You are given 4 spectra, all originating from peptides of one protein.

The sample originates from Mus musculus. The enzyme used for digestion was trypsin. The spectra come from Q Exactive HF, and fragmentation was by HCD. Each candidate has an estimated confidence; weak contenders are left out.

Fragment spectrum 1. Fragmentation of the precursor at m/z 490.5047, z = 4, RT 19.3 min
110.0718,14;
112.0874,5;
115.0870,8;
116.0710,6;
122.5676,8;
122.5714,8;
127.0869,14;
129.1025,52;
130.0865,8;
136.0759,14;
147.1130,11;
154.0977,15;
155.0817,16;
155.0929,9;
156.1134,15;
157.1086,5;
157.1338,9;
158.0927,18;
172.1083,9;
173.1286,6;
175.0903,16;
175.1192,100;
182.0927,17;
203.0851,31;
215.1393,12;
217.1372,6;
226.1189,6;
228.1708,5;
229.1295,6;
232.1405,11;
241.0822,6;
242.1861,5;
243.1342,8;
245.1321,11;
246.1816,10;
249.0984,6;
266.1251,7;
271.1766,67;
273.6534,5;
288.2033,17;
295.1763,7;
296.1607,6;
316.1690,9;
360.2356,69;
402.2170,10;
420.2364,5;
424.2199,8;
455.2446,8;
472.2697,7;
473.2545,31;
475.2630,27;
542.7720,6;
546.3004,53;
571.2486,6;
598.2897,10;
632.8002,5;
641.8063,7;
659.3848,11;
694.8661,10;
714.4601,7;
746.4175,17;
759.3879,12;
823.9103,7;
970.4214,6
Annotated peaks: 175.1192 y1 +R; 232.1405 y2 +G; 360.2356 y3 +K; 475.2630 y4 +D; 546.3004 y5 +A; 273.6534 y5^2+; 659.3848 y6 +L; 746.4175 y7 +S; 694.8661 y13^2+; 759.3879 y14^2+ +E; 823.9103 y15^2+ +E; 157.1086 y1-18; 158.0927 y1-17; 229.1295 y4-18^2+; 182.0927 b2-18; 295.1763 b3-18; 296.1607 b3-17; 424.2199 b4-18; 598.2897 b11-18^2+; 641.8063 b12-18^2+; 172.1083 a2; 215.1393 int. LE-28; 243.1342 int. LE; 112.0874 imm. R-17
Candidate: QALEESSRPSQSLADKGR (99%)

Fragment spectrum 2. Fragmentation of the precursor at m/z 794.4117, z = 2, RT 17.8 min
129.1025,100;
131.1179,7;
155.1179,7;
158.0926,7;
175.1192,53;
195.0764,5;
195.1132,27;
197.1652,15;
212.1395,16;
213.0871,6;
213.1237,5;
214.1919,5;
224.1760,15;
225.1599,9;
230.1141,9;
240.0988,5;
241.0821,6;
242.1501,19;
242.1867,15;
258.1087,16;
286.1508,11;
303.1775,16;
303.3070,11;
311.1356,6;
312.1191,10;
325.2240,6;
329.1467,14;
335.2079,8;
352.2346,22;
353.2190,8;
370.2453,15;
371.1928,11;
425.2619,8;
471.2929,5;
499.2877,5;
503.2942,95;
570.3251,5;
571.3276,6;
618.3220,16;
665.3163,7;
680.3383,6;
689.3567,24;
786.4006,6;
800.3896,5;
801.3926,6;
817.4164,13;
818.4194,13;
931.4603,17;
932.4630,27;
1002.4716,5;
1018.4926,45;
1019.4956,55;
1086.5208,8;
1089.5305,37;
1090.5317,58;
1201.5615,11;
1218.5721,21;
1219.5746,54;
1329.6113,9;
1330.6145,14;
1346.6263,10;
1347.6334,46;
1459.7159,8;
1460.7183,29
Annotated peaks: 175.1192 y1 +R; 303.1775 y2 +Q; 503.2942 y4 +SL; 618.3220 y5 +D; 689.3567 y6 +A; 817.4164 y7 +Q; 931.4603 y8 +N; 1018.4926 y9 +S; 1089.5305 y10 +A; 1218.5721 y11 +E; 1346.6263 y12 +Q; 1459.7159 y13 +L; 242.1867 b2 +KL; 370.2453 b3 +Q; 499.2877 b4 +E; 570.3251 b5 +A; 158.0926 y1-17; 286.1508 y2-17; 800.3896 y7-17; 1329.6113 y12-17; 224.1760 b2-18; 225.1599 b2-17; 352.2346 b3-18; 353.2190 b3-17; 214.1919 a2; 471.2929 a4; 230.1141 int. QE-28; 240.0988 int. QE-18; 242.1501 int. LQ; 258.1087 int. QE; 311.1356 int. QEA-18; 329.1467 int. QEA; 371.1928 int. LQE; 818.4194 y7 isotope; 1019.4956 y9 isotope; 1330.6145 y12-17 isotope
Candidate: KLQEASNQADSLQR (99%)

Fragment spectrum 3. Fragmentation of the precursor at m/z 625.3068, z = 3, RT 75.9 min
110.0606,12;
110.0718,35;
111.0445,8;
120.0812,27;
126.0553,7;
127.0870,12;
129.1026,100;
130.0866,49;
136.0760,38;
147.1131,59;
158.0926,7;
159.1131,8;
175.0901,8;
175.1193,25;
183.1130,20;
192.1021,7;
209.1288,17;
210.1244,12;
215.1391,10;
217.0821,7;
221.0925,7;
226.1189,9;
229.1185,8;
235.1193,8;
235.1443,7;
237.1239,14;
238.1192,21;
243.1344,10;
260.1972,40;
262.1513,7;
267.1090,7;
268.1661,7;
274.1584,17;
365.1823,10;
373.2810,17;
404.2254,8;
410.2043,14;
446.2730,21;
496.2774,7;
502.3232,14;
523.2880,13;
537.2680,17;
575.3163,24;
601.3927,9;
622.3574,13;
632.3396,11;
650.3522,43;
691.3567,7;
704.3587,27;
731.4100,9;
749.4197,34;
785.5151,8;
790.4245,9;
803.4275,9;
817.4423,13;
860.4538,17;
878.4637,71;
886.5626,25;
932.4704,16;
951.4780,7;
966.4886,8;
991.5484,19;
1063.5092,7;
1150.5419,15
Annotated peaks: 175.1193 y1 +R; 262.1513 y2 +S; 446.2730 y4 +AL; 575.3163 y5 +E; 704.3587 y6 +E; 817.4423 y7 +L; 932.4704 y8 +D; 1063.5092 y9 +M; 1150.5419 y10 +S; 158.0926 y1-17; 110.0718 imm. H
Candidate: KSELEHSMDLEEALSR (99%)

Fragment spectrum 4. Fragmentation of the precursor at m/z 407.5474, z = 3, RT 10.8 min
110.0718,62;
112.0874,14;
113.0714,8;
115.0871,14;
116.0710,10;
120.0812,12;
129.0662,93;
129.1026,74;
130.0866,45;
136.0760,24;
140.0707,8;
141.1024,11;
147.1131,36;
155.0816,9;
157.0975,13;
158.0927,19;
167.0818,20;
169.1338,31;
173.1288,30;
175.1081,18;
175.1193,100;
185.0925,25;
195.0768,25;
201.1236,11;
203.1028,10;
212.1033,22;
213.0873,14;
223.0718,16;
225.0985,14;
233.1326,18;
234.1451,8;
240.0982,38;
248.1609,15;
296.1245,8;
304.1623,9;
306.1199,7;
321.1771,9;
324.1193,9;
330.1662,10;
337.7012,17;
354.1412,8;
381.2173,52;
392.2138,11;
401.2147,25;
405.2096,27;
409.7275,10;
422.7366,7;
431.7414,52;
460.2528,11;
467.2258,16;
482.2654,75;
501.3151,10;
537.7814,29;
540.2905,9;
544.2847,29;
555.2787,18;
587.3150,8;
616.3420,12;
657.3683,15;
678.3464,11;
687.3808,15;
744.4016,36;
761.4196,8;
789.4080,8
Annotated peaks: 175.1193 y1 +R; 304.1623 y2 +E; 405.2096 y3 +T; 337.7012 y5^2+ +LR; 381.2173 y6^2+ +S; 431.7414 y7^2+ +T; 482.2654 y8^2+ +T; 158.0927 y1-17; 544.2847 y4-17; 657.3683 y5-17; 744.4016 y6-17; 422.7366 y7-18^2+; 537.7814 y9-17^2+; 240.0982 b2-18; 112.0874 imm. R-17
Candidate: EQTTSLRTER (99%)

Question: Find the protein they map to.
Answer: Ciliary rootlet coiled-coil protein 2 (Crocc2, F6XLV1).